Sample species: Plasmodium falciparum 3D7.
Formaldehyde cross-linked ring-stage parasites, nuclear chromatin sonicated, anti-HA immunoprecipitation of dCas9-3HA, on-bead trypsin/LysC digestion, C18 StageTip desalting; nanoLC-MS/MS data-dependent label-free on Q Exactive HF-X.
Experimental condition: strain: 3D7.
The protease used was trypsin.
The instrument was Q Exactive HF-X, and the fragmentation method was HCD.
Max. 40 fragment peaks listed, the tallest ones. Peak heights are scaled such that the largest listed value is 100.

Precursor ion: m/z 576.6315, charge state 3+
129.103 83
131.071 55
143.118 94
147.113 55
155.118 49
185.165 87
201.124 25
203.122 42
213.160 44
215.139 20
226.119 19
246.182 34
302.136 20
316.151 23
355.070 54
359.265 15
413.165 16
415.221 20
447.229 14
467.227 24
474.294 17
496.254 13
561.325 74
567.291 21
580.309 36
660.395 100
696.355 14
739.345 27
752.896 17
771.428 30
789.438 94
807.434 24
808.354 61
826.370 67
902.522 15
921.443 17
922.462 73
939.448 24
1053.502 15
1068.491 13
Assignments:
660.40  y6
789.44  y7
143.12  a2
185.17  int. IV-CO
129.10  y1-H2O
561.33  y5
826.37  b9
808.35  b9-H2O
147.11  y1
213.16  int. IV
246.18  y2
771.43  y7-H2O
739.35  b8
201.12  int. SL
939.45  b10
316.15  int. EVS
567.29  b6
302.14  int. VSD
215.14  int. LT
415.22  int. VSDI
921.44  b10-H2O
474.29  y4
359.27  y3
902.52  y8
496.25  b5
1068.49  b11
Peptide call: GLTHSAN(+0.98)GSLEVSDIVK
Posterior probability: 0.95
Calculated monoisotopic mass: 1726.8737 Da; Mass error: -0.6 ppm; Matched intensity: 71%; Species: Plasmodium falciparum; Precursor neutral mass: 1726.873 Da